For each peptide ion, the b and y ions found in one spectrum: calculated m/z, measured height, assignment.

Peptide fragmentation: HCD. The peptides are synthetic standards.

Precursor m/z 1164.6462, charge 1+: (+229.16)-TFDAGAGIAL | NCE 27
331.2179 [9] b1
478.2863 [10] b2
593.3132 [72] b3
664.3503 [28] b4
721.3718 [20] b5
792.4089 [44] b6
834.4356 [2] y9
849.4304 [47] b7
962.5145 [100] b8
1033.5516 [58] b9

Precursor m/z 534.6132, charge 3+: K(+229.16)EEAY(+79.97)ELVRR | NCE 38
166.1137 [13] y2++
175.1190 [100] y1
215.6479 [24] y3++
272.1899 [25] y4++
331.2201 [11] y2
336.7112 [19] y5++
430.2885 [8] y3
458.2260 [8] y6++
465.7122 [8] b5++
487.3078 [61] b2
493.7446 [33] y7++
530.2335 [6] b6++
558.2659 [9] y8++
616.3503 [48] b3
687.3875 [26] b4
714.3603 [41] b9++
915.4448 [7] y6
930.4171 [6] b5
1059.4597 [5] b6

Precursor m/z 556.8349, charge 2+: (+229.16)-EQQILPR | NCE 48
175.1190 [36] y1
272.1717 [34] y2
359.2128 [27] b1
385.2558 [9] y3
487.2714 [53] b2
498.3398 [7] y4
615.3300 [100] b3
626.3984 [6] y5
728.4140 [23] b4
754.4570 [12] y6
841.4981 [4] b5

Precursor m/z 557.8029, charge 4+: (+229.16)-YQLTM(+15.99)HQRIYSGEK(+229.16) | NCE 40
376.2757 [78] y1
393.2336 [35] b1
435.2308 [9] b8+++
449.5841 [7] y9+++
505.3183 [15] y2
521.2921 [100] b2
541.3138 [9] y7++
562.3398 [37] y3
574.2920 [2] b7++
605.3431 [39] y8++
634.3762 [35] b3
649.3718 [33] y4
652.3426 [7] b8++
673.8726 [41] y9++
735.4238 [22] b4
812.4351 [15] y5
925.5192 [11] y6

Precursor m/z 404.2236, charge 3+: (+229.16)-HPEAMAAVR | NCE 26
175.1190 [13] y1
184.1182 [7] b1++
232.6446 [4] b2++
274.1547 [4] y5++
274.1874 [3] y2
297.1659 [54] b3++
332.6844 [44] b4++
345.2245 [17] y3
367.2291 [100] b1
398.2047 [8] b5++
416.2616 [45] y4
422.7209 [49] y8++
433.7232 [8] b6++
547.3021 [35] y5
593.3245 [6] b3
618.3392 [72] y6
664.3616 [12] b4
747.3818 [26] y7
795.4021 [2] b5
844.4346 [2] y8

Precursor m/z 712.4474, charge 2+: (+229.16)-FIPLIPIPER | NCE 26
175.1190 [19] y1
377.2386 [33] b1
401.2143 [7] y3
490.3227 [95] b2
524.3317 [1] y9++
611.3511 [17] y5
700.4595 [7] b4
724.4352 [4] y6
813.5436 [28] b5
837.5193 [2] y7
934.5720 [100] y8
1023.6804 [15] b7
1047.6561 [22] y9
1249.7758 [10] b9

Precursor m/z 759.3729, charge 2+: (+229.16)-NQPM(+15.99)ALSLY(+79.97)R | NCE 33
175.1190 [43] y1
344.2131 [50] b1
418.1486 [6] y2
472.2717 [100] b2
531.2327 [5] y3
569.3245 [4] b3
618.2647 [19] y4
716.3599 [9] b4
731.3488 [14] y5
787.3970 [9] b5
802.3859 [12] y6
900.4811 [15] b6
987.5131 [9] b7
1046.4740 [33] y8
1100.5972 [4] b8
1343.6268 [10] b9

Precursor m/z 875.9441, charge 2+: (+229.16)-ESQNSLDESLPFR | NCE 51
175.1190 [100] y1
322.1874 [9] y2
359.2128 [92] b1
419.2401 [35] y3
446.2448 [48] b2
532.3242 [8] y4
574.3034 [47] b3
619.3562 [12] y5
688.3463 [40] b4
748.3988 [13] y6
775.3784 [19] b5
863.4258 [1] y7
888.4624 [3] b6
1003.4894 [13] b7
1132.5320 [1] b8

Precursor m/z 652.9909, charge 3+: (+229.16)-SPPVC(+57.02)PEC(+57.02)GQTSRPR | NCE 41
175.1190 [25] y1
272.1717 [39] y2
308.6799 [4] y5++
317.2022 [82] b1
401.2199 [5] y7++
414.2550 [22] b2
481.2353 [23] y8++
515.3049 [4] y4
594.2830 [34] y10++
610.3762 [100] b4
616.3525 [5] y5
674.2983 [24] y11++
723.8325 [4] y12++
744.4111 [6] y6
770.4068 [39] b5
772.3588 [25] y13++
801.4326 [13] y7
820.8853 [55] y14++
961.4632 [11] y8
1187.5586 [11] y10

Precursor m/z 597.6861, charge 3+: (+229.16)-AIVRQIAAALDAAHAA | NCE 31
161.0921 [1] y2
298.1510 [16] y3
335.2341 [3] b4++
369.1881 [2] y4
414.2914 [1] b2
440.2252 [4] y5
491.3240 [2] b7++
526.8425 [2] b8++
562.3611 [8] b9++
618.9031 [7] b10++
676.4166 [45] b11++
711.9351 [52] b12++
747.4537 [100] b13++

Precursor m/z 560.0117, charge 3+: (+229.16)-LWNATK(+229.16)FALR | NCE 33
175.1190 [100] y1
288.2030 [5] y2
343.2543 [44] b1
359.2401 [5] y3
432.2869 [3] y5++
482.8107 [8] y6++
506.3085 [10] y4
518.3292 [12] y7++
529.3336 [12] b2
575.3507 [28] y8++
586.8632 [72] b6++
643.3765 [14] b3
660.3975 [41] b7++
668.3904 [74] y9++
695.9160 [95] b8++
714.4136 [8] b4
752.4580 [83] b9++
1149.6942 [2] y8

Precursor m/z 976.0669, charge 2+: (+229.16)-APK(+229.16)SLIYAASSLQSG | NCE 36
163.0713 [2] y2
291.1299 [9] y3
301.2073 [29] b1
404.2140 [1] y4
616.3943 [80] b7++
651.9129 [100] b8++
687.4315 [85] b9++
730.9475 [54] b10++
755.5180 [5] b3
774.4635 [26] b11++
831.0056 [4] b12++
842.5500 [7] b4
895.0349 [7] b13++
955.6341 [15] b5
1068.7181 [15] b6
1231.7815 [10] b7
1302.8186 [10] b8
1373.8557 [7] b9
1460.8877 [3] b10
1547.9198 [2] b11
1650.9264 [1] y14